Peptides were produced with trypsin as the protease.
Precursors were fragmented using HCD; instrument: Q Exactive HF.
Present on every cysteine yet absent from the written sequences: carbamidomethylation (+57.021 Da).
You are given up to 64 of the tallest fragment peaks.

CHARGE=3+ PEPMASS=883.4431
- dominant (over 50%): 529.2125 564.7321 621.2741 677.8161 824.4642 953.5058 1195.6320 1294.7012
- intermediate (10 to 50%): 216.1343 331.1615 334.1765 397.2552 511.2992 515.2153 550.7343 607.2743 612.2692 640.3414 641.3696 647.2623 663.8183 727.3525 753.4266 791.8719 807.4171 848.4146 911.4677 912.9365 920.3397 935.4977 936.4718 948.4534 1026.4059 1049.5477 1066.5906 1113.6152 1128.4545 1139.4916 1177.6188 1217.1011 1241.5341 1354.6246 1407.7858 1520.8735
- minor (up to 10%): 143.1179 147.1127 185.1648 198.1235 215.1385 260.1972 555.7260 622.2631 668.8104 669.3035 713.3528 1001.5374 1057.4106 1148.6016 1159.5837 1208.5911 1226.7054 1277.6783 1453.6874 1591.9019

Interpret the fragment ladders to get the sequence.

For precursor m/z 883.4431 and charge 3+: neutral mass 2647.307 Da.

Start at 19.018 (water plus a proton) and follow the y series from the C-terminus:
y1 147.1127: +128.0949 = K
y2 260.1972: +113.0845 = L/I
y3 397.2552: +137.0580 = H
y4 511.2992: +114.0440 = N
y5 640.3414: +129.0422 = E
y6 753.4266: +113.0852 = L/I
y7 824.4642: +71.0376 = A
y8 953.5058: +129.0416 = E
y9 1066.5906: +113.0848 = L/I
y10 1195.6320: +129.0414 = E
y11 1294.7012: +99.0692 = V
y12 1407.7858: +113.0846 = L/I
y13 1520.8735: +113.0877 = L/I
y14 1591.9019: +71.0284 = A
Mass difference, last y ion to MH+: 1056.41 = residues left unassigned

Reading the b ions from the N-terminus, with a proton (1.007) as the start:
b2 216.1343: +215.1270 = a gap that fits K + S (order open)
b3 331.1615: +115.0272 = D
b ion 647.2623: +316.1008 = residues left unassigned
b ion 1057.4106: +410.1483 = residues left unassigned
b ion 1128.4545: +71.0439 = A
b ion 1241.5341: +113.0796 = L/I
b ion 1354.6246: +113.0905 = L/I
b ion 1453.6874: +99.0628 = V

Together the steps give {215.1270}D{316.1008}{410.1483}ALLVELEALENHLK, with each open stretch written as its mass. Read L as L or I.

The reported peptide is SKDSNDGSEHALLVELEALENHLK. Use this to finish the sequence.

215.1270: SK, 215.127 by calculation
316.1008: SND, 316.102 by calculation
410.1483: GSEH, 410.155 by calculation
The peptide's calculated mass is 2647.309 Da.

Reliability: 99%
Fragment annotation:
147.1127,y1
260.1972,y2
397.2552,y3
511.2992,y4
640.3414,y5
753.4266,y6
824.4642,y7
953.5058,y8
1066.5906,y9
1195.6320,y10
1294.7012,y11
1407.7858,y12
1520.8735,y13
1591.9019,y14
1001.5374,y18^2
1159.5837,y21^2
1217.1011,y22^2
216.1343,b2
331.1615,b3
647.2623,b6
1057.4106,b10
529.2125,b10^2
1128.4545,b11
564.7321,b11^2
1241.5341,b12
621.2741,b12^2
1354.6246,b13
677.8161,b13^2
1453.6874,b14
727.3525,b14^2
791.8719,b15^2
848.4146,b16^2
912.9365,b17^2
948.4534,b18^2
935.4977,y8-H2O
936.4718,y8-NH3
1177.6188,y10-H2O
1277.6783,y11-NH3
1208.5911,y22-NH3^2
198.1235,b2-H2O
515.2153,b5-NH3
555.7260,b11-H2O^2
612.2692,b12-H2O^2
668.8104,b13-H2O^2
669.3035,b13-NH3^2